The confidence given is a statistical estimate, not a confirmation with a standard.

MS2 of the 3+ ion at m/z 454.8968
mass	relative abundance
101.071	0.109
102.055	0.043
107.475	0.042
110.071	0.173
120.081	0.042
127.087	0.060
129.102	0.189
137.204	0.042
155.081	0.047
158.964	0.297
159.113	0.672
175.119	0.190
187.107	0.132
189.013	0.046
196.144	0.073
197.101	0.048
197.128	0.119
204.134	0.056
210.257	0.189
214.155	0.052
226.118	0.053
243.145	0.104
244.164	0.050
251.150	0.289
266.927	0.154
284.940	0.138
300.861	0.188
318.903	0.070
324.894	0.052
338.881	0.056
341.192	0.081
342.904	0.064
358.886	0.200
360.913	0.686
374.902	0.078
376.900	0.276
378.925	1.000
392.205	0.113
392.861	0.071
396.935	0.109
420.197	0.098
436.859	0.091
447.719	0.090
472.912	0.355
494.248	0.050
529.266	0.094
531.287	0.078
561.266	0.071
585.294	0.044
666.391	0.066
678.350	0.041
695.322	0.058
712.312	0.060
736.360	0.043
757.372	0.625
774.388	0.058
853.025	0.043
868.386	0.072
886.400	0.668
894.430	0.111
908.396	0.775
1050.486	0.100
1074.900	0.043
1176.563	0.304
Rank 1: SVGPQHPGSGHFR 0.25
Precursor neutral mass: 1361.669 Da
Fragment ions:
imm(Q): 101.071
imm(H): 110.071
imm(F): 120.081
a2: 159.113
y1: 175.119
b2: 187.107
b3-H2O: 226.118
y11^3: 392.861
int GPQH: 420.197
y8^2: 447.719
y5-H2O: 585.294
y7: 757.372
y8: 894.430
y11: 1176.563

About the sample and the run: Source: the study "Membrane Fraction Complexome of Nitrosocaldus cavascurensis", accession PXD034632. Taxon: Candidatus Nitrosocaldus cavascurensis. Sample details: material: cell membrane fraction; medium: freshwater medium with 1 mM ammonium chloride and 1 mM pyruvate; setting: bioreactor batch culture at 68 °C, pH 7.0; extract: n-dodecyl-beta-D-maltoside solubilized membrane proteins, blue-native PAGE gel bands. Enzyme: trypsin. The data come from Q Exactive HF. Where isotope peaks gave a fragment's charge, it was converted to its singly charged m/z.